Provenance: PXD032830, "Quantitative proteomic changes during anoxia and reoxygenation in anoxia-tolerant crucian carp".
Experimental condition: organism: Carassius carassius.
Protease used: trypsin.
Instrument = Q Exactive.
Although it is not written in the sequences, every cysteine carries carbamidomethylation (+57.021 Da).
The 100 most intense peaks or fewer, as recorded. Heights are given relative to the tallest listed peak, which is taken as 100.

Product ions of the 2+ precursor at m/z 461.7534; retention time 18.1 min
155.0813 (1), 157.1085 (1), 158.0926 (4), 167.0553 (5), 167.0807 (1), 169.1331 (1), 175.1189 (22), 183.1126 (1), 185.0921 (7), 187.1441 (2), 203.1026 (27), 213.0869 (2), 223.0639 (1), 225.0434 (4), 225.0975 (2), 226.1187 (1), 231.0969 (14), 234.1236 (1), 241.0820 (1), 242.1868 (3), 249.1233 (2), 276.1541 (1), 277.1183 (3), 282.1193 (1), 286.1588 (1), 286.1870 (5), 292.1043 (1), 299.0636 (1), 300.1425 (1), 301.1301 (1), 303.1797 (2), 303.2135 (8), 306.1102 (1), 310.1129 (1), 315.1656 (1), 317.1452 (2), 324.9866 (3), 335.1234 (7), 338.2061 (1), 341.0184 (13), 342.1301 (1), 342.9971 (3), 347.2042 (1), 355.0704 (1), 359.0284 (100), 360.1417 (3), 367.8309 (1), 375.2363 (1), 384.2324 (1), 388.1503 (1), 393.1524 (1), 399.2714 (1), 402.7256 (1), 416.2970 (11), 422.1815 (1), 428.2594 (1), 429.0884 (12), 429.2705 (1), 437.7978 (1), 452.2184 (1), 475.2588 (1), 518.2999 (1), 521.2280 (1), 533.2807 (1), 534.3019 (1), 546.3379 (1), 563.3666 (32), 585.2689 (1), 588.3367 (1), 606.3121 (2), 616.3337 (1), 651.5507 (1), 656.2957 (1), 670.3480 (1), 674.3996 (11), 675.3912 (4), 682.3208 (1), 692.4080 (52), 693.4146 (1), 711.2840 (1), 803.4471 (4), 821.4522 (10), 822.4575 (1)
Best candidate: TEEFIKR (prob. 50%) / TEEFLKR (prob. 50%)
I/L variants: identical fragment masses.
Observed mass: 921.492 Da
Fragment ions for the leading candidate: y1-H2O (157.1085) | y1-NH3 (158.0926) | y1 (175.1189) | a2 (203.1026) | b2-H2O (213.0869) | b2 (231.0969) | internal IK (242.1868) | internal EF-CO (249.1233) | internal EF (277.1183) | y2-NH3 (286.1870) | y2 (303.2135) | b3-H2O (342.1301) | b3 (360.1417) | y3-NH3 (399.2714) | y3 (416.2970) | internal EFIK (518.2999) | y4-NH3 (546.3379) | y4 (563.3666) | y5-H2O (674.3996) | y5 (692.4080) | y5 M+1 (693.4146) | y6-H2O (803.4471) | y6 (821.4522) | y6 M+1 (822.4575)